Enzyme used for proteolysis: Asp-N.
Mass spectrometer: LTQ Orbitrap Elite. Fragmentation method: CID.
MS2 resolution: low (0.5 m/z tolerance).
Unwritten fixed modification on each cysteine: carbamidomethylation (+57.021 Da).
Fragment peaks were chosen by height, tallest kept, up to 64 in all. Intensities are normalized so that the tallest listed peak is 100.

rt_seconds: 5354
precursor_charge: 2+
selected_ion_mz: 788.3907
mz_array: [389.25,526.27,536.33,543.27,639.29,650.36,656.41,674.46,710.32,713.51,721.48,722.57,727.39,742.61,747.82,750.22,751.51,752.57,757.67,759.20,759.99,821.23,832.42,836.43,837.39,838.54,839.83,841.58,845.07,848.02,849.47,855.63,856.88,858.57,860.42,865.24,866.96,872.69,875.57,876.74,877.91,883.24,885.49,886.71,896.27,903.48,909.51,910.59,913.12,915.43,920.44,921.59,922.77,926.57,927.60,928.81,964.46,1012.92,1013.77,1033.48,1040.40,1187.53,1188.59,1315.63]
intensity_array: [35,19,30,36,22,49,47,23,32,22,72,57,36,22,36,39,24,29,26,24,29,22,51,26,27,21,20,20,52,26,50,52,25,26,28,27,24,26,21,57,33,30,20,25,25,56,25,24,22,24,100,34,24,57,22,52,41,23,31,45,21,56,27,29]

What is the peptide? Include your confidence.
1. DLENALAQANFKQN (secure)

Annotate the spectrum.
| m/z | ion |
|---|---|
| 389.25 | y3 |
| 536.33 | y4 |
| 650.36 | y5 |
| 721.48 | y6 |
| 849.47 | y7 |
| 920.44 | y8 |
| 1033.48 | y9 |
| 674.46 | y12^2 |
| 543.27 | b5 |
| 656.41 | b6 |
| 727.39 | b7 |
| 926.57 | b9 |
| 1040.40 | b10 |
| 1187.53 | b11 |
| 1315.63 | b12 |
| 526.27 | b5-NH3 |
| 639.29 | b6-NH3 |
| 837.39 | b8-H2O |
| 909.51 | b9-NH3 |
| 921.59 | y8 isotope |
| 927.60 | b9 isotope |
| 1188.59 | b11 isotope |